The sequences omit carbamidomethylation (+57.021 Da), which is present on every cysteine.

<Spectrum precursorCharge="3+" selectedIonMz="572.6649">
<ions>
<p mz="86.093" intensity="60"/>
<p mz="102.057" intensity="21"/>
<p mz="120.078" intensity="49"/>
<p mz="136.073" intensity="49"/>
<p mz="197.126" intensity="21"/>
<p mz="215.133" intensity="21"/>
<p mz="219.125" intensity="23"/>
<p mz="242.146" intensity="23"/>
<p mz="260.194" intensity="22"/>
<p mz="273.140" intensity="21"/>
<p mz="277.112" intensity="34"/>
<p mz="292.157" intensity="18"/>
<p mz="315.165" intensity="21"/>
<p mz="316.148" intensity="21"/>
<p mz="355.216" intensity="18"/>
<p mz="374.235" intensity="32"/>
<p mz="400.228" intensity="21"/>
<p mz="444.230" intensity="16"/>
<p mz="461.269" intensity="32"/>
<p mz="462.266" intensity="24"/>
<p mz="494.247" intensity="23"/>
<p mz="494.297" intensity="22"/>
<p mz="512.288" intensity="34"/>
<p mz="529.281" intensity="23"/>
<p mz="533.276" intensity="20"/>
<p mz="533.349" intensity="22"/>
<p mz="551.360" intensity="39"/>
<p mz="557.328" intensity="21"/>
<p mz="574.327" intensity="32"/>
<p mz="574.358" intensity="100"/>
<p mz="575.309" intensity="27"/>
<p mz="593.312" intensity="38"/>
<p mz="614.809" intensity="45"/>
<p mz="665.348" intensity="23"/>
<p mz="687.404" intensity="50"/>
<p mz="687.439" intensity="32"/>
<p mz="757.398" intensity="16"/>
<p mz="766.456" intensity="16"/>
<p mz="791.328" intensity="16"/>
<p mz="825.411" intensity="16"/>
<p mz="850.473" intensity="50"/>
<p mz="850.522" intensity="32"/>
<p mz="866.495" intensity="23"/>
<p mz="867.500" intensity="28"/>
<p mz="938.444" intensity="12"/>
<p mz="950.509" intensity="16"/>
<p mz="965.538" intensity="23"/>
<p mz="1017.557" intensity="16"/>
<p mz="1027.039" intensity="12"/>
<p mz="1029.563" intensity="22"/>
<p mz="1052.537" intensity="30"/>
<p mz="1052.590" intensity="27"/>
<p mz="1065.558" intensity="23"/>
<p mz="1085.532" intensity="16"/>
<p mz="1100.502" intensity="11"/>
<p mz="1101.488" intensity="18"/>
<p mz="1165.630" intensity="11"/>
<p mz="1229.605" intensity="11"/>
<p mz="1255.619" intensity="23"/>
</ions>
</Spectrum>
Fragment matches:
ion	m/z
L/I immonium	86.093
Y immonium	136.073
b2+	242.146
y2+	260.194
internal-LSN	315.165
internal-ISD	316.148
y3+	374.235
y4+	461.269
b5-H2O+	533.349
b5+	551.360
y5-NH3+	557.328
y10-H2O++	574.327
y5+	574.358
y6+	687.439
b8+	866.495
y8+	965.538
b9+	1029.563
y10+	1165.630
Candidates, best first:
- QLIPVISDYLLSNLK - almost certain, 99%
Modifications: none
Chemical formula: C80H134N18O23
Calculated monoisotopic mass: 1714.9869 Da
Bonds covered: 9 of 14
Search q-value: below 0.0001
Source protein: Huntingtin (HTT, P42858)
Location: 2801-2815
Precursor neutral mass: 1714.973 Da

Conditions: The sample derives from Homo sapiens. Sample conditions: material: induced pluripotent stem cells; strain: 32R1-P32. The peptides result from digestion with trypsin. The instrument was TripleTOF 5600.